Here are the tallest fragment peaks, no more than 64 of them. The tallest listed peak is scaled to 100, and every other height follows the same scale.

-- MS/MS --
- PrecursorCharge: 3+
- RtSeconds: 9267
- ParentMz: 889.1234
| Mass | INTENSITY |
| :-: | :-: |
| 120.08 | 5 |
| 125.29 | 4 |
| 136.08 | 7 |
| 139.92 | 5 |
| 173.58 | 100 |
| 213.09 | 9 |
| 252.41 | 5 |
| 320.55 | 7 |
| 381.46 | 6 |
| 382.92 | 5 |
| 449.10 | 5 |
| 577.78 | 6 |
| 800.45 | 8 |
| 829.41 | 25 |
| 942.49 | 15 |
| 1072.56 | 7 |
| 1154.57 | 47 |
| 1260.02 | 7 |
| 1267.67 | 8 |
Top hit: MVEEIGVELAVLDLPDLPEDELAR
Conf.: toss-up, 60%
Could also be: something else (toss-up, 40%)
Ions assigned:
  577.78 y10(2+)
  829.41 y7
  942.49 y8
  1154.57 y10
  1267.67 y11

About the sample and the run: This one is from Mus musculus. The digest was prepared with trypsin. Spectra from Orbitrap Fusion ETD, fragmentation method HCD.